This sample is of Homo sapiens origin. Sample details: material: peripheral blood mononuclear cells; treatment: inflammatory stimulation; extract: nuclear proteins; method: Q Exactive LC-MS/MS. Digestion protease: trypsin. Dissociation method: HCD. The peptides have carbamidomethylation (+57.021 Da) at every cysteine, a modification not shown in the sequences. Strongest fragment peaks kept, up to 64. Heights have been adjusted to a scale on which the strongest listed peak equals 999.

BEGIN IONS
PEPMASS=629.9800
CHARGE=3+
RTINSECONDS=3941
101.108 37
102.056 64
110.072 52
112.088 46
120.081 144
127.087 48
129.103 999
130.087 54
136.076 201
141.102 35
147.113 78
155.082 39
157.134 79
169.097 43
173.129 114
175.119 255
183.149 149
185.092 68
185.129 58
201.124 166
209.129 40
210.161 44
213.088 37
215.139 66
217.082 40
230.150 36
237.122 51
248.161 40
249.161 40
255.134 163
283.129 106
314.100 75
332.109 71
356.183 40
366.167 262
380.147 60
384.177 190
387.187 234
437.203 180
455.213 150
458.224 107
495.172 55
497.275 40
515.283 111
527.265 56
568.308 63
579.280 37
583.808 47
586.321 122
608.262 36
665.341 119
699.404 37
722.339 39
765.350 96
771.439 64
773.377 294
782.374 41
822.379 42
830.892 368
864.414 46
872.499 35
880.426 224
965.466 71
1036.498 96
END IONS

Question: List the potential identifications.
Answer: KVDSEYIATVCGSFRR, probability 90%

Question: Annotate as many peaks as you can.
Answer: 175.119 -> y1 | 782.374 -> y6 | 527.265 -> y9^2 | 583.808 -> y10^2 | 665.341 -> y11^2 | 773.377 -> y13^2 | 830.892 -> y14^2 | 880.426 -> y15^2 | 722.339 -> b6 | 765.350 -> y6-17 | 864.414 -> y7-17 | 965.466 -> y8-17 | 1036.498 -> y9-17 | 822.379 -> y14-17^2 | 210.161 -> b2-18 | 101.108 -> a1 | 314.100 -> int DSE-18 | 332.109 -> int DSE | 380.147 -> int SEY | 495.172 -> int DSEY | 102.056 -> Imm-E | 112.088 -> Imm-R-17 | 120.081 -> Imm-F | 136.076 -> Imm-Y

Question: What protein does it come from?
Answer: DNA polymerase beta (POLB, P06746), residues 168 to 183.